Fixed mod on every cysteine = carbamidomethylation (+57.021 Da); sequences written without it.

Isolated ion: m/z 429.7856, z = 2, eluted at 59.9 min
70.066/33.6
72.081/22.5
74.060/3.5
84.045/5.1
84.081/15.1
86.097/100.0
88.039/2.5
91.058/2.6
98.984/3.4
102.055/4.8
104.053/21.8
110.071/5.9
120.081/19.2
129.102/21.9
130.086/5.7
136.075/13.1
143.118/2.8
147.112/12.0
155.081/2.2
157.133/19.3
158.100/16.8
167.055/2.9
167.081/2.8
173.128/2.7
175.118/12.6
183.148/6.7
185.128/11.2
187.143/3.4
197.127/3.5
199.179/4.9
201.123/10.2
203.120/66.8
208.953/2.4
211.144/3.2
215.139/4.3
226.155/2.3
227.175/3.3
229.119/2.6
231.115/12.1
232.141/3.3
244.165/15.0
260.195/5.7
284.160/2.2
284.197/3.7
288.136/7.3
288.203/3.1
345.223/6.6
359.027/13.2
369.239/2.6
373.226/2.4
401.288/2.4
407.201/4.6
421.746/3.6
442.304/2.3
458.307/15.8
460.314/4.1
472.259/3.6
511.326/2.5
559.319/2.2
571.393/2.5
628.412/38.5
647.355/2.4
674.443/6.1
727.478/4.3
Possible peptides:
1) LATLSILK | 95%
Theoretical neutral mass: 857.5586 Da
Explained intensity: 32%
Backbone bonds with an ion: 4 of 7
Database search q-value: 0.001
Observed mass: 857.557 Da
Order not shown by the fragments: L1-A2, T3-L4, S5-I6
Interpreted peaks: y1+ = 147.112; y2+ = 260.195; y4+ = 460.314; y6+ = 674.443; b2+ = 185.128; y1-H2O+ = 129.102; y1-NH3+ = 130.086; y4-H2O+ = 442.304; a2+ = 157.133; T immonium = 74.060; K-NH3 immonium = 84.081; L/I immonium = 86.097
Likely also present: MVGLIIGR/2 at m/z 429.76, with y1+ = 175.118; b2+ = 231.115; y2+ = 232.141; b3+ = 288.136; y3+ = 345.223; y4+ = 458.307; y5+ = 571.393; y6+ = 628.412; y7+ = 727.478

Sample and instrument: Source organism: Nasonia vitripennis. Proteolysis was carried out with trypsin. The spectra were recorded on Q Exactive HF.